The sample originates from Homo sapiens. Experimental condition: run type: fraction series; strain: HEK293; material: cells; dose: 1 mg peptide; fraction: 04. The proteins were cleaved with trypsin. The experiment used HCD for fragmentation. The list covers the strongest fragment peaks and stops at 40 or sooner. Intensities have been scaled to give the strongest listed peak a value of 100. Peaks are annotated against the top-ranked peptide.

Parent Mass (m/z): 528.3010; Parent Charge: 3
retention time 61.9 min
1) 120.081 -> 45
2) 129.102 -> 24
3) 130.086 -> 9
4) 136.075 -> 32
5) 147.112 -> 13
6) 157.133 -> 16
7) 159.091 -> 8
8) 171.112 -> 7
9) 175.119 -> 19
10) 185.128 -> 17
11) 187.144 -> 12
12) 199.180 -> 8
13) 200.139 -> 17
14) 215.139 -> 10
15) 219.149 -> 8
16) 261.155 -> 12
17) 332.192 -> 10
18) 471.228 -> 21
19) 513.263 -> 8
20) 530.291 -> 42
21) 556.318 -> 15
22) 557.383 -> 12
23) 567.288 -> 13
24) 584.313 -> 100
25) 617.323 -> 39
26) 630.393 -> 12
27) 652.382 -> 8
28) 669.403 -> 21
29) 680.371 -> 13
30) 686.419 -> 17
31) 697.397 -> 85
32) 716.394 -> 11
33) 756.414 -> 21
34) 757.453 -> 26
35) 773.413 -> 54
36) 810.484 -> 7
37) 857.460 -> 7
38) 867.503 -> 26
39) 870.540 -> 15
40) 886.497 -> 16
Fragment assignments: 147.112 is y1 +K; 261.155 is y2 +N; 332.192 is y3 +A; 530.291 is y5 +PT; 617.323 is y6 +S; 716.394 is y7 +V; 773.413 is y8 +G; 886.497 is y9 +L; 471.228 is b4; 584.313 is b5 +L; 697.397 is b6 +I; 810.484 is b7 +L; 867.503 is b8 +G; 129.102 is y1-H2O; 130.086 is y1-NH3; 513.263 is y5-NH3; 567.288 is b5-NH3; 680.371 is b6-NH3; 556.318 is a5; 669.403 is a6; 157.133 is AL-CO internal; 171.112 is LG internal; 185.128 is AL internal
Leading candidate: [Carbamyl]-REAALILGVSPTANK
Confidence: high
Monoisotopic mass: 1581.8839 Da | Intensity explained: 68% | From protein: Mitochondrial import inner membrane translocase subunit TIM14 (DNAJC19, Q96DA6) | Location: 61-75 | Protein's organism: Homo sapiens | Residues the ladder does not order: R1-A4, P11-T12